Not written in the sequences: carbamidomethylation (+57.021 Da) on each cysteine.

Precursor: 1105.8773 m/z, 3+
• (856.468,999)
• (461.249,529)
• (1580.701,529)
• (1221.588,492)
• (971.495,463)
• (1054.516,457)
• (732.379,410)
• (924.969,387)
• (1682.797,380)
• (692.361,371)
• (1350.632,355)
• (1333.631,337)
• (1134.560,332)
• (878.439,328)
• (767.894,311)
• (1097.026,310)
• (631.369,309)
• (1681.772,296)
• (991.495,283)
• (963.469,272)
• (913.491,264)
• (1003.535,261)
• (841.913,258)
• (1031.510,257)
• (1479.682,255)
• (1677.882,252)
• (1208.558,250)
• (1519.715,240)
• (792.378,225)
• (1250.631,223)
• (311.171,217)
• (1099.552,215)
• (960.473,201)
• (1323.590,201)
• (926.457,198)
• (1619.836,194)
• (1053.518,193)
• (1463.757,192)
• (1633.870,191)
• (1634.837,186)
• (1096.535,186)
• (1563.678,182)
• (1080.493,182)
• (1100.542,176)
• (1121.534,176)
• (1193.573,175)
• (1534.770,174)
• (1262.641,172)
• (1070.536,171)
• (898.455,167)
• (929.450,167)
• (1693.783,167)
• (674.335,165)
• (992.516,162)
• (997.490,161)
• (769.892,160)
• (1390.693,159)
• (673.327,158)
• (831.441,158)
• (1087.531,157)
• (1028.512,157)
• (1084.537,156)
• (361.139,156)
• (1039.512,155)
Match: no reliable match

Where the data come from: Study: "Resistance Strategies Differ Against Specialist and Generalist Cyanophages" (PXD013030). The sample: organism: Synechococcus; treatment: cyanophage infection. Digestion enzyme: trypsin. The instrument in this experiment was Q Exactive; ions were fragmented by HCD.